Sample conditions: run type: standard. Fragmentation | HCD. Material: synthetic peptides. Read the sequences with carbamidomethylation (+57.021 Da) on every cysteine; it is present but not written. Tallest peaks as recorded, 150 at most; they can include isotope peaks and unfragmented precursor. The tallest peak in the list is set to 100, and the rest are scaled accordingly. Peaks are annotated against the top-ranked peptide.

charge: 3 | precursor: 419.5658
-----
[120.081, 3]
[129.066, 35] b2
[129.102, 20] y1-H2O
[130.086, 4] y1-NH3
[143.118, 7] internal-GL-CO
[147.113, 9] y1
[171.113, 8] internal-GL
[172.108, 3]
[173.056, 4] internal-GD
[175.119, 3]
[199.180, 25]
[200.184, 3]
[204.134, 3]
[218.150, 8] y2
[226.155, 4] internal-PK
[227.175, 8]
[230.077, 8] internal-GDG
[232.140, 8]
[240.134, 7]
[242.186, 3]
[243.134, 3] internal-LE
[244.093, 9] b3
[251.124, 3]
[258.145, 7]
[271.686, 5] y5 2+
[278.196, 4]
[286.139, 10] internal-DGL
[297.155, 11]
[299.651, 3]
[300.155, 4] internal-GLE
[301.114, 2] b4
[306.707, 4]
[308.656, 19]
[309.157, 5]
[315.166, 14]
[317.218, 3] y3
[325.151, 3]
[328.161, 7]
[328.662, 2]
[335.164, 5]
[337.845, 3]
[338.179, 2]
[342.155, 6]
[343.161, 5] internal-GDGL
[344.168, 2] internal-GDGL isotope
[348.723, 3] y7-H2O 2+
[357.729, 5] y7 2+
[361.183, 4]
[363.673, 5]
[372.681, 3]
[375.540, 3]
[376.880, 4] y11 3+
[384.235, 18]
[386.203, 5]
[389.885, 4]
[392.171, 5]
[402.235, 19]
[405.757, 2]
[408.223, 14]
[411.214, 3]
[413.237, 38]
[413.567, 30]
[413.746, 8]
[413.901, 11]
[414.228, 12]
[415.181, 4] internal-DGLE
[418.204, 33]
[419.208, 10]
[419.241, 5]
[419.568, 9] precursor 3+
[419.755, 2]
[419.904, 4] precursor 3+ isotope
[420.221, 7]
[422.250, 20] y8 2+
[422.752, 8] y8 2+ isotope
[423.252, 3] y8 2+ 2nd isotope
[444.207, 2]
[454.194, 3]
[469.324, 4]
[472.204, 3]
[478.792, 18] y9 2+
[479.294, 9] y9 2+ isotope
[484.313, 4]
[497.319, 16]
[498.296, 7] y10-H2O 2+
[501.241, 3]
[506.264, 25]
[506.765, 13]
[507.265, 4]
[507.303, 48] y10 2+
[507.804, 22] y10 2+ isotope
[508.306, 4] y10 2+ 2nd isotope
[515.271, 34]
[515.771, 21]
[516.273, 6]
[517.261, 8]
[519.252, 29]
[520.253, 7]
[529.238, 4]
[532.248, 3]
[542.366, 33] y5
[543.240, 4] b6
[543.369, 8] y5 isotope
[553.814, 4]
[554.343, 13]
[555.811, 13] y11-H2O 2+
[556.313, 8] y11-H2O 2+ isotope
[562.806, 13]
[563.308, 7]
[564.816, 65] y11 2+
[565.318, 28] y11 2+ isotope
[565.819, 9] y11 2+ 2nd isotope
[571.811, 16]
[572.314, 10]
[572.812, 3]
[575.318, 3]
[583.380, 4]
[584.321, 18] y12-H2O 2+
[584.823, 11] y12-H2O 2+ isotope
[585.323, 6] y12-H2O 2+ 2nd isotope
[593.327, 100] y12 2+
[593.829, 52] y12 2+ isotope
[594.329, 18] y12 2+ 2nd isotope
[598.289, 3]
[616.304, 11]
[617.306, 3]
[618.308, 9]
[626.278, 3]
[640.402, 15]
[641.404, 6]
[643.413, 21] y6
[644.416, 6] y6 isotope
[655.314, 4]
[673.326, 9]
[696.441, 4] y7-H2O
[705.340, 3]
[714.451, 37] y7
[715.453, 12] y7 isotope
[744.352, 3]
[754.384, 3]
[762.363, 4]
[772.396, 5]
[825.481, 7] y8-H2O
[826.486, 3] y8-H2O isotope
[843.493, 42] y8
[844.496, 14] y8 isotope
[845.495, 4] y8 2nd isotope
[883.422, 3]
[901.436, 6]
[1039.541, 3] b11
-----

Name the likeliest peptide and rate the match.
AGDGLEATPKVAK, confident